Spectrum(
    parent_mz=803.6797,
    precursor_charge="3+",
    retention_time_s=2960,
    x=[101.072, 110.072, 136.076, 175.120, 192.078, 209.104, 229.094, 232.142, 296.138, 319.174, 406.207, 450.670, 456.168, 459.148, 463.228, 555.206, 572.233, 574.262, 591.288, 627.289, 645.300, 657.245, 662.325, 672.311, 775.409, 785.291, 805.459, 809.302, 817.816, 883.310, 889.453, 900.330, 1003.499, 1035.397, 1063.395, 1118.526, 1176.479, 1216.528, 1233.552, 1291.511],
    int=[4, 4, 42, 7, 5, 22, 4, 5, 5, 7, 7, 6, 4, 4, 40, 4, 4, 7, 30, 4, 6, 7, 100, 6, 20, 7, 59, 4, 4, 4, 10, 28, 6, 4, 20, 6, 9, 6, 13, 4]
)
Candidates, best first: {"AHSC[+57.0215]SNQDYLDDNNIAQGSSGR": 0.99}
Elemental formula: C94H145N33O40S
Calculated monoisotopic mass: 2408.0047 Da
Bond coverage: 18 of 21
Neutral mass: 2408.017 Da
Residues the ladder does not order: A1-H2, S5-N6, Q7-D8
Fragment matches: immonium Q 101.072; immonium H 110.072; immonium Y 136.076; y1 175.120; b2 209.104; int NN 229.094; y2 232.142; b3 296.138; y3 319.174; y4 406.207; b8^2+ 450.670; b4 456.168; int DDNN 459.148; y5 463.228; y6-NH3 574.262; y6 591.288; y7-NH3 645.300; b6 657.245; y7 662.325; y8 775.409; b14-NH3^2+ 809.302; b14^2+ 817.816; b8-NH3 883.310; y9 889.453; b8 900.330; y10 1003.499; a9 1035.397; b9 1063.395; y11 1118.526; b10 1176.479; y12-NH3 1216.528; y12 1233.552; b11 1291.511

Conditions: The sample is from Candida albicans. Conditions of this sample: material: isolated mitochondria; extract: FASP trypsin digest. Cleavage enzyme: trypsin. Fragmentation: HCD; instrument: LTQ Orbitrap Elite.